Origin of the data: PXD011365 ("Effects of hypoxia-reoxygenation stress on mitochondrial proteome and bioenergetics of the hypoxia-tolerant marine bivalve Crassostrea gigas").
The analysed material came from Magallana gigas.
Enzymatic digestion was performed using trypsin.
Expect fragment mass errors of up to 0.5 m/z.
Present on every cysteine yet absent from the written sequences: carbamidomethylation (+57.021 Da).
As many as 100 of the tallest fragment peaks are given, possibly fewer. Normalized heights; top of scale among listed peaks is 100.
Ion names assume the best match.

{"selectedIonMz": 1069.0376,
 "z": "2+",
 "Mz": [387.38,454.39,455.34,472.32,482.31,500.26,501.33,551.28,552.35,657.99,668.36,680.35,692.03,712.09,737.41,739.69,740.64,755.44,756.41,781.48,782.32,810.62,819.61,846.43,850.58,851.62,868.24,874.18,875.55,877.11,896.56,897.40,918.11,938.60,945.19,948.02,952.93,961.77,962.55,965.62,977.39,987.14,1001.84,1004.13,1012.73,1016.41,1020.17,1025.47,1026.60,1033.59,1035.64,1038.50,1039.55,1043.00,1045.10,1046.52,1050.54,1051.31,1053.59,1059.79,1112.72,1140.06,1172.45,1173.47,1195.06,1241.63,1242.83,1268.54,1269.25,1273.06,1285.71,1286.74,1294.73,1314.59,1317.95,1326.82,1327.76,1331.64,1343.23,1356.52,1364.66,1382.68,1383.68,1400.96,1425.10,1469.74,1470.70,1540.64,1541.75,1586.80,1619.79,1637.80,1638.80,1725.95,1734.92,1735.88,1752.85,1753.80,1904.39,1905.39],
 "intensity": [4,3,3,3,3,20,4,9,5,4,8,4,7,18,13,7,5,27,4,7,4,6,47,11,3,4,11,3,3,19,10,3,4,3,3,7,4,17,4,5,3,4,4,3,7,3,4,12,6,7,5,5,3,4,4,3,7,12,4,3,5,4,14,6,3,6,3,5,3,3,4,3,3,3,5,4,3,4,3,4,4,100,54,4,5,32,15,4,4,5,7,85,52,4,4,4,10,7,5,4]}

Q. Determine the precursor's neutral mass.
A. Applying (m/z − 1.00728) × 2 yields 2136.061 Da.

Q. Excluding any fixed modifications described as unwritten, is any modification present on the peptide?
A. No modification to report.

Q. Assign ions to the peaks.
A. 551.28 is y5; 680.35 is y6; 781.48 is y7; 896.56 is y8; 1025.47 is y9; 1172.45 is y10; 1285.71 is y11; 1382.68 is y12; 1469.74 is y13; 1637.80 is y15; 819.61 is y15++; 1752.85 is y16; 877.11 is y16++; 961.77 is y18++; 500.26 is b5; 668.36 is b7; 755.44 is b8; 965.62 is b10; 1112.72 is b11; 1241.63 is b12; 1586.80 is b15; 1268.54 is y11-NH3; 1364.66 is y12-H2O; 1619.79 is y15-H2O; 1734.92 is y16-H2O; 482.31 is b5-H2O; 737.41 is b8-H2O; 472.32 is a5; 501.33 is b5 iso1; 756.41 is b8 iso1; 782.32 is y7 iso1; 897.40 is y8 iso1; 1026.60 is y9 iso1; 1173.47 is y10 iso1; 1242.83 is b12 iso1; 1286.74 is y11 iso1; 1383.68 is y12 iso1; 1470.70 is y13 iso1; 1638.80 is y15 iso1; 1753.80 is y16 iso1

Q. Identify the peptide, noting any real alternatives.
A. ITGLDPASPLFEDTEFGISK [confident]

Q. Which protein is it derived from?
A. Lipase domain-containing protein (A0A8W8J715), residues 202 to 221 (not unique: other genes encoding it, 6).

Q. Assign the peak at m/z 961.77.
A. You are looking at y18++ at m/z 961.77, which corresponds to the last 18 residues (GLDPASPLFEDTEFGISK), charge 2+.

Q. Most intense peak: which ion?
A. That's y12 at m/z 1382.68, in other words the last 12 residues (PLFEDTEFGISK), charge 1+.